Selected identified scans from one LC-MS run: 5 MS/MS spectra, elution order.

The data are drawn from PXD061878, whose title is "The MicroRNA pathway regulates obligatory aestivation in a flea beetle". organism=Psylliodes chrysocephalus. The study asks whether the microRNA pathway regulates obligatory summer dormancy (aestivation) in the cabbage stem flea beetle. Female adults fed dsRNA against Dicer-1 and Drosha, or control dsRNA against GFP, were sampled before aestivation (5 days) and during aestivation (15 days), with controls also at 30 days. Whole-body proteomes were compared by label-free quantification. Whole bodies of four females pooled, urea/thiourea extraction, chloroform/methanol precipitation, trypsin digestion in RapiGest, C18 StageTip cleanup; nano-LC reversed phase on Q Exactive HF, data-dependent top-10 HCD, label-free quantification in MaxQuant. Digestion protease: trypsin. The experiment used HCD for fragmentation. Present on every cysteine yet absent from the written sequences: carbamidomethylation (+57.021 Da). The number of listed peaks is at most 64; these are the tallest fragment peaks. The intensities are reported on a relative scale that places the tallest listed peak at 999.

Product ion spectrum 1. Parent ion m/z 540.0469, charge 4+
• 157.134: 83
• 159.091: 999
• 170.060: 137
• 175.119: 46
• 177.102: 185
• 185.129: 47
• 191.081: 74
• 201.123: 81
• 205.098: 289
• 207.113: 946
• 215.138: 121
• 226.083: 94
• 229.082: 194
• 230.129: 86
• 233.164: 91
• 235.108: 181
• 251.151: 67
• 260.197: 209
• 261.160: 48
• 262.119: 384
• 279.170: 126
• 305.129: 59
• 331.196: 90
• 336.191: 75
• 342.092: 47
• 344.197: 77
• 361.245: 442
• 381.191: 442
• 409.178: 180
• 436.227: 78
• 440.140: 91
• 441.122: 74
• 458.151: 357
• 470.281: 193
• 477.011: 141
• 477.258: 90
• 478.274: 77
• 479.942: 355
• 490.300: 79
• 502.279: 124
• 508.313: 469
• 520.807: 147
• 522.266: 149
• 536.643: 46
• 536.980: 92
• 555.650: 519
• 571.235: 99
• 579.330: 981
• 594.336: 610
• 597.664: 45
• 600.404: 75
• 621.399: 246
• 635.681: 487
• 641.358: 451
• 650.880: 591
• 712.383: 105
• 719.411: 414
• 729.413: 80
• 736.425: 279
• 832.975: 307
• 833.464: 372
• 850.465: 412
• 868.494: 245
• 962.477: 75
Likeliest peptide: AYWAGGLHLFTPLPFRPGR picked at isotope +1
Probability correct: 99%
Other possibilities: none close
Precursor neutral mass: 2156.158 Da (M+1 peak)
Ions assigned:
• 157.134: 83 (unassigned)
• 159.091: 999 (Imm-W)
• 170.060: 137 (unassigned)
• 175.119: 46 (y_1)
• 177.102: 185 (unassigned)
• 185.129: 47 (unassigned)
• 191.081: 74 (unassigned)
• 201.123: 81 (unassigned)
• 205.098: 289 (unassigned)
• 207.113: 946 (a_2)
• 215.138: 121 (unassigned)
• 226.083: 94 (unassigned)
• 229.082: 194 (unassigned)
• 230.129: 86 (unassigned)
• 233.164: 91 (internal LF-CO)
• 235.108: 181 (b_2)
• 251.151: 67 (internal LH)
• 260.197: 209 (unassigned)
• 261.160: 48 (internal LF)
• 262.119: 384 (unassigned)
• 279.170: 126 (unassigned)
• 305.129: 59 (unassigned)
• 331.196: 90 (unassigned)
• 336.191: 75 (unassigned)
• 342.092: 47 (unassigned)
• 344.197: 77 (unassigned)
• 361.245: 442 (unassigned)
• 381.191: 442 (unassigned)
• 409.178: 180 (unassigned)
• 436.227: 78 (unassigned)
• 440.140: 91 (unassigned)
• 441.122: 74 (unassigned)
• 458.151: 357 (unassigned)
• 470.281: 193 (y_8^2)
• 477.011: 141 (unassigned)
• 477.258: 90 (unassigned)
• 478.274: 77 (unassigned)
• 479.942: 355 (y_12^3)
• 490.300: 79 (unassigned)
• 502.279: 124 (unassigned)
• 508.313: 469 (unassigned)
• 520.807: 147 (y_9^2)
• 522.266: 149 (unassigned)
• 536.643: 46 (y_14^3)
• 536.980: 92 (y_14^3 M+1)
• 555.650: 519 (y_15^3)
• 571.235: 99 (unassigned)
• 579.330: 981 (y_16^3)
• 594.336: 610 (y_10^2)
• 597.664: 45 (unassigned)
• 600.404: 75 (unassigned)
• 621.399: 246 (unassigned)
• 635.681: 487 (unassigned)
• 641.358: 451 (y_17^3)
• 650.880: 591 (y_11^2)
• 712.383: 105 (y_6-NH3)
• 719.411: 414 (y_12^2)
• 729.413: 80 (y_6)
• 736.425: 279 (unassigned)
• 832.975: 307 (y_15^2)
• 833.464: 372 (unassigned)
• 850.465: 412 (unassigned)
• 868.494: 245 (y_16^2)
• 962.477: 75 (unassigned)

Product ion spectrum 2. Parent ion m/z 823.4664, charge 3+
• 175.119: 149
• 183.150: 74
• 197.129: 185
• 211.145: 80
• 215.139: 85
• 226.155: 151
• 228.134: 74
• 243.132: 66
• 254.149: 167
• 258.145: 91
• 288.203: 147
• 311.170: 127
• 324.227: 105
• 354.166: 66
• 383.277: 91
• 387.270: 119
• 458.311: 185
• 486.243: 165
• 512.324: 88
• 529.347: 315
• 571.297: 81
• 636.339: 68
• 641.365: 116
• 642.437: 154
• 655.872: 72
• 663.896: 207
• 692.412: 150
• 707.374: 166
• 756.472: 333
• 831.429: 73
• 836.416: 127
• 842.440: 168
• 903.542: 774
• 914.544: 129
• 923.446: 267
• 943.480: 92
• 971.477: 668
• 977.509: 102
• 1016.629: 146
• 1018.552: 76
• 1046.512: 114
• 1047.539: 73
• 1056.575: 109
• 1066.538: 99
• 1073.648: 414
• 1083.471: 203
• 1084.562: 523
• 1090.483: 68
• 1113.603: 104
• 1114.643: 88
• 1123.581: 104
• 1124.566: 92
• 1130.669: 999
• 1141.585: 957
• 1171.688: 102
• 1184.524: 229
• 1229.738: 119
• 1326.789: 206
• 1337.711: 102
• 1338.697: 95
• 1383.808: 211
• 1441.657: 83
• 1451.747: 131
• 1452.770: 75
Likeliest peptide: RLIEESNELGPVGGIFNLAAVLR picked at isotope +1
Probability correct: 90%
Other possibilities: none close
Precursor neutral mass: 2467.377 Da (M+1 peak)
Ions assigned:
• 175.119: 149 (y_1)
• 183.150: 74 (unassigned)
• 197.129: 185 (internal PV)
• 211.145: 80 (unassigned)
• 215.139: 85 (internal IE-CO)
• 226.155: 151 (unassigned)
• 228.134: 74 (internal NL)
• 243.132: 66 (internal IE)
• 254.149: 167 (internal GPV)
• 258.145: 91 (unassigned)
• 288.203: 147 (y_2)
• 311.170: 127 (internal GPVG)
• 324.227: 105 (unassigned)
• 354.166: 66 (unassigned)
• 383.277: 91 (b_3)
• 387.270: 119 (y_3)
• 458.311: 185 (y_4)
• 486.243: 165 (b_8^2)
• 512.324: 88 (b_4)
• 529.347: 315 (y_5)
• 571.297: 81 (b_10^2)
• 636.339: 68 (unassigned)
• 641.365: 116 (b_5)
• 642.437: 154 (y_6)
• 655.872: 72 (unassigned)
• 663.896: 207 (y_13^2)
• 692.412: 150 (y_14^2)
• 707.374: 166 (unassigned)
• 756.472: 333 (y_7)
• 831.429: 73 (unassigned)
• 836.416: 127 (unassigned)
• 842.440: 168 (b_7)
• 903.542: 774 (y_8)
• 914.544: 129 (unassigned)
• 923.446: 267 (unassigned)
• 943.480: 92 (a_8)
• 971.477: 668 (b_8)
• 977.509: 102 (unassigned)
• 1016.629: 146 (y_9)
• 1018.552: 76 (unassigned)
• 1046.512: 114 (unassigned)
• 1047.539: 73 (unassigned)
• 1056.575: 109 (a_9)
• 1066.538: 99 (unassigned)
• 1073.648: 414 (y_10)
• 1083.471: 203 (unassigned)
• 1084.562: 523 (b_9)
• 1090.483: 68 (unassigned)
• 1113.603: 104 (unassigned)
• 1114.643: 88 (unassigned)
• 1123.581: 104 (b_10-H2O)
• 1124.566: 92 (b_10-NH3)
• 1130.669: 999 (y_11)
• 1141.585: 957 (b_10)
• 1171.688: 102 (unassigned)
• 1184.524: 229 (unassigned)
• 1229.738: 119 (y_12)
• 1326.789: 206 (y_13)
• 1337.711: 102 (b_12)
• 1338.697: 95 (unassigned)
• 1383.808: 211 (y_14)
• 1441.657: 83 (unassigned)
• 1451.747: 131 (b_14)
• 1452.770: 75 (unassigned)

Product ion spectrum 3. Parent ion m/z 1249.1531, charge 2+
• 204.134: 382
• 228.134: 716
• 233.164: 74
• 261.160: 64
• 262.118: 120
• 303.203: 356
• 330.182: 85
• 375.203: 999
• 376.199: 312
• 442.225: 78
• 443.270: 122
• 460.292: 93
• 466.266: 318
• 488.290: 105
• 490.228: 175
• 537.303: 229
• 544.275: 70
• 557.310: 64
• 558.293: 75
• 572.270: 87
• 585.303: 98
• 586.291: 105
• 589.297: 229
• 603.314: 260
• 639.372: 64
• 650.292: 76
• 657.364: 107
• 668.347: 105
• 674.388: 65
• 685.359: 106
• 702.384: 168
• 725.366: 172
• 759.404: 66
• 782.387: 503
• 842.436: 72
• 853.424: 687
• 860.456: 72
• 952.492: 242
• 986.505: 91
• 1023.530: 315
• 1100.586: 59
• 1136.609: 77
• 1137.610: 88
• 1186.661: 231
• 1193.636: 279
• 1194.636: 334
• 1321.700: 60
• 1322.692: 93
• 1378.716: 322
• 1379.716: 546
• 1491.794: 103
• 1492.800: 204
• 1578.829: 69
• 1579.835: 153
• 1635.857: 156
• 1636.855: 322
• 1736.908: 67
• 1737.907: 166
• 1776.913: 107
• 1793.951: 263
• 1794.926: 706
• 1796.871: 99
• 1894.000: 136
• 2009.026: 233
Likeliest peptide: LNFIDVGTGSLGQGLAVAGGMAYVGK picked at isotope +2
Probability correct: 98%
Other possibilities: none close
Precursor neutral mass: 2496.292 Da (M+2 peak)
Ions assigned:
• 204.134: 382 (y_2)
• 228.134: 716 (b_2)
• 233.164: 74 (internal FI-CO)
• 261.160: 64 (internal FI)
• 262.118: 120 (internal NF)
• 303.203: 356 (y_3)
• 330.182: 85 (unassigned)
• 375.203: 999 (b_3)
• 376.199: 312 (unassigned)
• 442.225: 78 (unassigned)
• 443.270: 122 (unassigned)
• 460.292: 93 (a_4)
• 466.266: 318 (y_4)
• 488.290: 105 (b_4)
• 490.228: 175 (internal NFID)
• 537.303: 229 (y_5)
• 544.275: 70 (unassigned)
• 557.310: 64 (unassigned)
• 558.293: 75 (unassigned)
• 572.270: 87 (unassigned)
• 585.303: 98 (b_5-H2O)
• 586.291: 105 (b_5-NH3)
• 589.297: 229 (unassigned)
• 603.314: 260 (b_5)
• 639.372: 64 (unassigned)
• 650.292: 76 (unassigned)
• 657.364: 107 (unassigned)
• 668.347: 105 (y_6)
• 674.388: 65 (a_6)
• 685.359: 106 (b_6-NH3)
• 702.384: 168 (b_6)
• 725.366: 172 (y_7)
• 759.404: 66 (b_7)
• 782.387: 503 (y_8)
• 842.436: 72 (b_8-H2O)
• 853.424: 687 (y_9)
• 860.456: 72 (b_8)
• 952.492: 242 (y_10)
• 986.505: 91 (unassigned)
• 1023.530: 315 (y_11)
• 1100.586: 59 (unassigned)
• 1136.609: 77 (y_12)
• 1137.610: 88 (y_12 M+1)
• 1186.661: 231 (unassigned)
• 1193.636: 279 (y_13)
• 1194.636: 334 (y_13 M+1)
• 1321.700: 60 (y_14)
• 1322.692: 93 (unassigned)
• 1378.716: 322 (y_15)
• 1379.716: 546 (y_15 M+1)
• 1491.794: 103 (y_16)
• 1492.800: 204 (y_16 M+1)
• 1578.829: 69 (y_17)
• 1579.835: 153 (y_17 M+1)
• 1635.857: 156 (y_18)
• 1636.855: 322 (y_18 M+1)
• 1736.908: 67 (y_19)
• 1737.907: 166 (y_19 M+1)
• 1776.913: 107 (unassigned)
• 1793.951: 263 (unassigned)
• 1794.926: 706 (unassigned)
• 1796.871: 99 (unassigned)
• 1894.000: 136 (unassigned)
• 2009.026: 233 (unassigned)

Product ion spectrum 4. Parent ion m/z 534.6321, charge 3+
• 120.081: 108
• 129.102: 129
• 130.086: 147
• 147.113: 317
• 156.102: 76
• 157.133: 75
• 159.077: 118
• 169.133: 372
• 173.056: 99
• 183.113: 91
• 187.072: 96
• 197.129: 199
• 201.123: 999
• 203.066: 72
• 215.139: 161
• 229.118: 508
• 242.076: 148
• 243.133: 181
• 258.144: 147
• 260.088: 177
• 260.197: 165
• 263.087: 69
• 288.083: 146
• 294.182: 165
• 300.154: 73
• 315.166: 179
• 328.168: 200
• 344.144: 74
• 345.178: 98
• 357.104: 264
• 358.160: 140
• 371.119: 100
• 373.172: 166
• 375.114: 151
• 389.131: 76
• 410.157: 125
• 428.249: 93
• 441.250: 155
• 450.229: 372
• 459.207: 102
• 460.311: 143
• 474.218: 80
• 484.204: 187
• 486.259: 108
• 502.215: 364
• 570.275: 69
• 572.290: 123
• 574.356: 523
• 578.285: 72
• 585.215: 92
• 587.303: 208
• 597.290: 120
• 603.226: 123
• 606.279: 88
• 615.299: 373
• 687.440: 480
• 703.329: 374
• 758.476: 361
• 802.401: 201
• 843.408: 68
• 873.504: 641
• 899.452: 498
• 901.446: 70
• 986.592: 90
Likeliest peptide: LEDSGILDALNSLIK picked at isotope +1
Probability correct: 99%
Other possibilities: none close
Precursor neutral mass: 1600.874 Da (M+1 peak)
Ions assigned:
• 120.081: 108 (unassigned)
• 129.102: 129 (y_1-H2O)
• 130.086: 147 (y_1-NH3)
• 147.113: 317 (y_1)
• 156.102: 76 (unassigned)
• 157.133: 75 (unassigned)
• 159.077: 118 (unassigned)
• 169.133: 372 (unassigned)
• 173.056: 99 (unassigned)
• 183.113: 91 (unassigned)
• 187.072: 96 (unassigned)
• 197.129: 199 (unassigned)
• 201.123: 999 (unassigned)
• 203.066: 72 (unassigned)
• 215.139: 161 (a_2)
• 229.118: 508 (unassigned)
• 242.076: 148 (internal DSG-H2O)
• 243.133: 181 (b_2)
• 258.144: 147 (internal SGI)
• 260.088: 177 (internal DSG)
• 260.197: 165 (y_2)
• 263.087: 69 (unassigned)
• 288.083: 146 (unassigned)
• 294.182: 165 (unassigned)
• 300.154: 73 (internal LDA)
• 315.166: 179 (internal LNS)
• 328.168: 200 (unassigned)
• 344.144: 74 (unassigned)
• 345.178: 98 (unassigned)
• 357.104: 264 (unassigned)
• 358.160: 140 (b_3)
• 371.119: 100 (unassigned)
• 373.172: 166 (internal DSGI)
• 375.114: 151 (unassigned)
• 389.131: 76 (internal EDSG)
• 410.157: 125 (unassigned)
• 428.249: 93 (y_8-H2O^2)
• 441.250: 155 (unassigned)
• 450.229: 372 (unassigned)
• 459.207: 102 (unassigned)
• 460.311: 143 (y_4)
• 474.218: 80 (a_5)
• 484.204: 187 (b_5-H2O)
• 486.259: 108 (unassigned)
• 502.215: 364 (b_5)
• 570.275: 69 (unassigned)
• 572.290: 123 (unassigned)
• 574.356: 523 (y_5)
• 578.285: 72 (unassigned)
• 585.215: 92 (unassigned)
• 587.303: 208 (a_6)
• 597.290: 120 (b_6-H2O)
• 603.226: 123 (unassigned)
• 606.279: 88 (unassigned)
• 615.299: 373 (b_6)
• 687.440: 480 (y_6)
• 703.329: 374 (unassigned)
• 758.476: 361 (y_7)
• 802.401: 201 (unassigned)
• 843.408: 68 (b_8)
• 873.504: 641 (y_8)
• 899.452: 498 (unassigned)
• 901.446: 70 (unassigned)
• 986.592: 90 (y_9)

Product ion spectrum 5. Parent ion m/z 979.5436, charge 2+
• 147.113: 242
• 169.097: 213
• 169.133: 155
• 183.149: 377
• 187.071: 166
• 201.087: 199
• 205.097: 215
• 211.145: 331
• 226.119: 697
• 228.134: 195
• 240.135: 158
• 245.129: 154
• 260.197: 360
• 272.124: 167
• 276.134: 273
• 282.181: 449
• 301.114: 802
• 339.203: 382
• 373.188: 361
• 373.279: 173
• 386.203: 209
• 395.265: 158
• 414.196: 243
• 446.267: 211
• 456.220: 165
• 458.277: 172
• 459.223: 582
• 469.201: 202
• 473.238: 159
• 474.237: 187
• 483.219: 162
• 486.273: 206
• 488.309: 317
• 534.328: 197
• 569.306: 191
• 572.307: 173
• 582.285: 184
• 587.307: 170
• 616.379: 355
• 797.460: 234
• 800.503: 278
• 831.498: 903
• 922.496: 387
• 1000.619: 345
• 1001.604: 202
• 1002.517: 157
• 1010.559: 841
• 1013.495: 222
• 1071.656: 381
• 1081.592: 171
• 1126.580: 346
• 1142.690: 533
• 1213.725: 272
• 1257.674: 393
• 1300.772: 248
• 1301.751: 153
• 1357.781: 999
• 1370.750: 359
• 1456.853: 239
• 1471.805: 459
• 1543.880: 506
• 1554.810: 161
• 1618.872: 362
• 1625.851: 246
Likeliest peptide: DANISVGSAAASLAISLLQR picked at isotope +1
Probability correct: 99%
Other possibilities: none close
Precursor neutral mass: 1957.073 Da (M+1 peak)
Ions assigned:
• 147.113: 242 (unassigned)
• 169.097: 213 (unassigned)
• 169.133: 155 (unassigned)
• 183.149: 377 (unassigned)
• 187.071: 166 (b_2)
• 201.087: 199 (unassigned)
• 205.097: 215 (unassigned)
• 211.145: 331 (unassigned)
• 226.119: 697 (unassigned)
• 228.134: 195 (unassigned)
• 240.135: 158 (unassigned)
• 245.129: 154 (unassigned)
• 260.197: 360 (unassigned)
• 272.124: 167 (unassigned)
• 276.134: 273 (unassigned)
• 282.181: 449 (unassigned)
• 301.114: 802 (b_3)
• 339.203: 382 (unassigned)
• 373.188: 361 (unassigned)
• 373.279: 173 (unassigned)
• 386.203: 209 (a_4)
• 395.265: 158 (unassigned)
• 414.196: 243 (b_4)
• 446.267: 211 (unassigned)
• 456.220: 165 (unassigned)
• 458.277: 172 (unassigned)
• 459.223: 582 (unassigned)
• 469.201: 202 (unassigned)
• 473.238: 159 (unassigned)
• 474.237: 187 (unassigned)
• 483.219: 162 (b_5-H2O)
• 486.273: 206 (unassigned)
• 488.309: 317 (unassigned)
• 534.328: 197 (unassigned)
• 569.306: 191 (unassigned)
• 572.307: 173 (unassigned)
• 582.285: 184 (b_6-H2O)
• 587.307: 170 (unassigned)
• 616.379: 355 (y_5)
• 797.460: 234 (unassigned)
• 800.503: 278 (y_7)
• 831.498: 903 (unassigned)
• 922.496: 387 (unassigned)
• 1000.619: 345 (y_9)
• 1001.604: 202 (unassigned)
• 1002.517: 157 (unassigned)
• 1010.559: 841 (unassigned)
• 1013.495: 222 (unassigned)
• 1071.656: 381 (y_10)
• 1081.592: 171 (unassigned)
• 1126.580: 346 (unassigned)
• 1142.690: 533 (y_11)
• 1213.725: 272 (y_12)
• 1257.674: 393 (unassigned)
• 1300.772: 248 (y_13)
• 1301.751: 153 (unassigned)
• 1357.781: 999 (y_14)
• 1370.750: 359 (unassigned)
• 1456.853: 239 (y_15)
• 1471.805: 459 (unassigned)
• 1543.880: 506 (y_16)
• 1554.810: 161 (unassigned)
• 1618.872: 362 (unassigned)
• 1625.851: 246 (unassigned)